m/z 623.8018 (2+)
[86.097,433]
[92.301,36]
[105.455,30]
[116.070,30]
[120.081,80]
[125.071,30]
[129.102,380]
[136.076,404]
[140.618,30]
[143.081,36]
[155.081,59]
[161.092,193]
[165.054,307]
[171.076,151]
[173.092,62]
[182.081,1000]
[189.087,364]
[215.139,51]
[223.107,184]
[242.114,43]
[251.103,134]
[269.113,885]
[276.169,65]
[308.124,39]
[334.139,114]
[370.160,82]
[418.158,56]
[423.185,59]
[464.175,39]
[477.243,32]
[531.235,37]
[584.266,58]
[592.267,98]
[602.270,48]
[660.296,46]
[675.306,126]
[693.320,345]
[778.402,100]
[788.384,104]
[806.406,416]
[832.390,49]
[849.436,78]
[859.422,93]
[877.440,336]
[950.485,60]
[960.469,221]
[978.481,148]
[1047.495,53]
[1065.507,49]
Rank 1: KFGGSDTLATSY (confident)
Mods: none
Calculated mass: 1245.5877 Da
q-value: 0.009
Protein match: Electron transfer flavoprotein small subunit (etfB, E6MI06)
Residues: 89-100
Neutral mass: 1245.589 Da
Order not shown by the fragments: K1-F2, G3-S5
What each peak is: 86.097 imm(L/I) | 120.081 imm(F) | 136.076 imm(Y) | 155.081 AT-H2O internal | 161.092 TS-CO internal | 171.076 TS-H2O internal | 173.092 AT internal | 182.081 y1+ | 189.087 TS internal | 215.139 TL internal | 251.103 y2-H2O+ | 269.113 y2+ | 276.169 b2+ | 370.160 y3+ | 423.185 y4-H2O+ | 477.243 b5+ | 592.267 b6+ | 675.306 b7-H2O+ | 693.320 b7+ | 788.384 b8-H2O+ | 806.406 b8+ | 859.422 b9-H2O+ | 877.440 b9+ | 960.469 b10-H2O+ | 978.481 b10+ | 1047.495 b11-H2O+ | 1065.507 b11+

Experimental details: Organisms in this study: Anaerostipes caccae and Pseudoramibacter alactolyticus. Sample details: material: cells; time: mid-exponential phase. The proteins were cleaved with trypsin. Instrument = Q Exactive; fragmentation = HCD.